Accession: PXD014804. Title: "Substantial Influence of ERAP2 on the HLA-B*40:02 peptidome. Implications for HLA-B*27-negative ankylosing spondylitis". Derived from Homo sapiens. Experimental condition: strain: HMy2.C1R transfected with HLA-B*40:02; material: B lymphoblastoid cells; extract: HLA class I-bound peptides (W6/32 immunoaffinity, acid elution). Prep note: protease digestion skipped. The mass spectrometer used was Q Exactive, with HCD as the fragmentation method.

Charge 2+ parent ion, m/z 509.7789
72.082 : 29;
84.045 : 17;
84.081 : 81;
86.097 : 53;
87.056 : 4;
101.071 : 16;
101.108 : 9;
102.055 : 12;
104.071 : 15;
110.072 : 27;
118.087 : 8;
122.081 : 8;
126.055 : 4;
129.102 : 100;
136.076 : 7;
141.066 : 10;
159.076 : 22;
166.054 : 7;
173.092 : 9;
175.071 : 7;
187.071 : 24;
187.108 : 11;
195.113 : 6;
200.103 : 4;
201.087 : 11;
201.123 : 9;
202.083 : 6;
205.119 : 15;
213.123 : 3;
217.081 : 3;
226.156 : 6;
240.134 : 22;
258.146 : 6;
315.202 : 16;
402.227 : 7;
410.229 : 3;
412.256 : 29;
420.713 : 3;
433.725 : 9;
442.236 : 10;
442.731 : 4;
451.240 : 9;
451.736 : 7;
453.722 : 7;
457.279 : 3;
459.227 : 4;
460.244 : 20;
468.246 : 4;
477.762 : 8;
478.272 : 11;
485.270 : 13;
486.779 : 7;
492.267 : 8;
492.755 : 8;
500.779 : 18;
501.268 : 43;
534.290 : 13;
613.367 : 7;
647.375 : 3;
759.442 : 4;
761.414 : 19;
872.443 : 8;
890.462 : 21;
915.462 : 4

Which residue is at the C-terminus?
V (valine).

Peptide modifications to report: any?
No, there is none to report.

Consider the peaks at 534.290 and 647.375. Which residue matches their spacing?
The interval measures 113.085 and matches leucine or isoleucine (L/I), residue mass 113.084.

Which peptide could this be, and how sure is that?
KENIKNSSV 99%

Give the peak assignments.
84.08 Imm-K-NH3, 86.10 Imm-L/I, 501.27 parent-NH3(2+), 72.08 Imm-V, 240.13 b2-H2O, 890.46 y8, 761.41 y7, 500.78 parent-H2O(2+), 84.05 Imm-E-H2O, 205.12 y2, 485.27 b4, 534.29 y5, 102.06 Imm-E, 187.11 y2-H2O, 442.24 b8-H2O(2+), 451.24 b8(2+), 101.11 a1, 118.09 y1, 872.44 y8-H2O, 613.37 b5, 258.15 b2, 87.06 Imm-N, 468.25 b4-NH3, 442.73 b8-NH3(2+), 647.38 y6, 457.28 a4

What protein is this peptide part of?
Geminin (GMNN, O75496), residues 13 to 21.